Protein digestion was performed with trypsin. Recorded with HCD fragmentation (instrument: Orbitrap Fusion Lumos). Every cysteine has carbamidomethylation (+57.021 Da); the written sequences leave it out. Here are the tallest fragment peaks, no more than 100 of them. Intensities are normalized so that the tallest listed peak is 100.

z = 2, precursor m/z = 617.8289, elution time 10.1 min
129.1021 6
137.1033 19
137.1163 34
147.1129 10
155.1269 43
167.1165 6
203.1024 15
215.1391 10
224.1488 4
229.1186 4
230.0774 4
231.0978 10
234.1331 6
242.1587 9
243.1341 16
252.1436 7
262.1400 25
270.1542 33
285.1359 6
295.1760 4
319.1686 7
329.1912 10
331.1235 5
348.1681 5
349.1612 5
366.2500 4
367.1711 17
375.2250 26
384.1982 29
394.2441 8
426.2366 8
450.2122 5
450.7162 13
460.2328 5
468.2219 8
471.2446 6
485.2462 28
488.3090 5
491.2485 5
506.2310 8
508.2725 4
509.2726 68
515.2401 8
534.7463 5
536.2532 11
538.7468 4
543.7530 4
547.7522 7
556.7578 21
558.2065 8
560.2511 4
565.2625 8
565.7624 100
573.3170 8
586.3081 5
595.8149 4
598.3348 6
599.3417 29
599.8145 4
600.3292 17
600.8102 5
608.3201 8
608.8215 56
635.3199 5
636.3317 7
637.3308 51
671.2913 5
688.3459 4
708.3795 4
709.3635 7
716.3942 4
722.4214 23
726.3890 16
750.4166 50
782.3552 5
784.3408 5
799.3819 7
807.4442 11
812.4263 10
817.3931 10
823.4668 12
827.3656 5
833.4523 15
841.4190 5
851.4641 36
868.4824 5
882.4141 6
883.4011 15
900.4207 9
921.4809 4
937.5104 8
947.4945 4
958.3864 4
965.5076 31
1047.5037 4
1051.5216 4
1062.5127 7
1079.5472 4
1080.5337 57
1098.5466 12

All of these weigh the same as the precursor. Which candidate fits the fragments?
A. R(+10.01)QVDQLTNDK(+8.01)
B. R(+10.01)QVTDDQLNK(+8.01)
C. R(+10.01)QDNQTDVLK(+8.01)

R(+10.01)QVDQLTNDK(+8.01) (A). The counts of b and y ions that match are 17 for A, 5 for B and 3 for C.

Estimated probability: 0.99
Fragment matches: 137.1163: y_1-H2O | 155.1269: y_1 | 215.1391: int LT | 230.0774: int ND | 252.1436: y_2-H2O | 270.1542: y_2 | 295.1760: b_2 | 319.1686: b_5^2 | 331.1235: int TND | 366.2500: a_3 | 367.1711: y_3-NH3 | 384.1982: y_3 | 394.2441: b_3 | 426.2366: b_7^2 | 468.2219: y_4-NH3 | 485.2462: y_4 | 509.2726: b_4 | 598.3348: y_5 | 608.8215: precursor-H2O^2 | 637.3308: b_5 | 708.3795: y_6-H2O | 709.3635: y_6-NH3 | 722.4214: a_6 | 726.3890: y_6 | 750.4166: b_6 | 823.4668: a_7 | 833.4523: b_7-H2O | 841.4190: y_7 | 851.4641: b_7 | 937.5104: a_8 | 947.4945: b_8-H2O | 965.5076: b_8 | 1051.5216: y_9-NH3 | 1080.5337: b_9